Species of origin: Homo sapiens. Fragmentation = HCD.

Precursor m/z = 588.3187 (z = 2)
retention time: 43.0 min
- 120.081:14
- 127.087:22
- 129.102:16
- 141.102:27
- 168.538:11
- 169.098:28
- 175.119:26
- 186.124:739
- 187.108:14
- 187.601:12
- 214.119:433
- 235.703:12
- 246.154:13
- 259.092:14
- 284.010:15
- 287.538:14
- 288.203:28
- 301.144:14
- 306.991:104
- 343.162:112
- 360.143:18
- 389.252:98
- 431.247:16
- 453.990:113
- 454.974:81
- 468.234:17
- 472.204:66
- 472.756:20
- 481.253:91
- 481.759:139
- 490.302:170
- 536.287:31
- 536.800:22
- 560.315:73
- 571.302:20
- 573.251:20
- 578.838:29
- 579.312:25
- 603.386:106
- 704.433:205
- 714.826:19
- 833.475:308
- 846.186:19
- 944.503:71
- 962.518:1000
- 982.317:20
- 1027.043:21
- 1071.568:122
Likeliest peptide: NVEETLTTLR
Assignment confidence: high
Runners-up: none in contention
PTMs: none
Monoisotopic mass: 1174.6194 Da
Backbone bonds with an ion: 8 of 9
Source protein: Kinesin-like protein KIF3B (KIF3B, O15066)
Peak labels:
- y8, 962.518
- a2, 186.124
- b2, 214.119
- y7, 833.475
- y6, 704.433
- y4, 490.302
- y8 2+, 481.759
- b3, 343.162
- y5, 603.386
- y3, 389.252
- y8-H2O, 944.503
- b4, 472.204
- y2, 288.203
- y1, 175.119
- precursor-H2O 2+, 579.312
- b5, 573.251
- y8-H2O 2+, 472.756
- int. EET, 360.143
- int. EE, 259.092